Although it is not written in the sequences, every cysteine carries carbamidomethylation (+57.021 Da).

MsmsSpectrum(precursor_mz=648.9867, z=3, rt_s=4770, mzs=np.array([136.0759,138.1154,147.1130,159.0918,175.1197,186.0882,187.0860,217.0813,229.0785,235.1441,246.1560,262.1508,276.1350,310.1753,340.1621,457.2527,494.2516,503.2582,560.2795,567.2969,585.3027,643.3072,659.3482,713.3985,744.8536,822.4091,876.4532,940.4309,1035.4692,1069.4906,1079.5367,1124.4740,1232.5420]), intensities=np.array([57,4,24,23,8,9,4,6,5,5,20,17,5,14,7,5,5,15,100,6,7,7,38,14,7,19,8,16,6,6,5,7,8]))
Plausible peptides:
#1 KPNQVEEDEYKQFYK (0.90)
Formula: C88H129N21O29 | Calculated mass: 1943.9265 Da | Mass error: +6.0 ppm | Organism: Caenorhabditis elegans | Residues whose order the peaks leave open: K1-D8
Assignments: imm(Y) 136.0759 | y1+ 147.1130 | y2+ 310.1753 | internal PNQ 340.1621 | y3+ 457.2527 | y7-H2O++ 494.2516 | y7++ 503.2582 | y4-H2O+ 567.2969 | y4+ 585.3027 | precursor-NH3+++ 643.3072 | y5+ 713.3985 | b12++ 744.8536 | y6+ 876.4532 | b8+ 940.4309 | b9+ 1069.4906 | b10+ 1232.5420

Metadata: Source species: Caenorhabditis elegans. The protease used was trypsin. The instrument was Q Exactive HF, and the fragmentation method was HCD.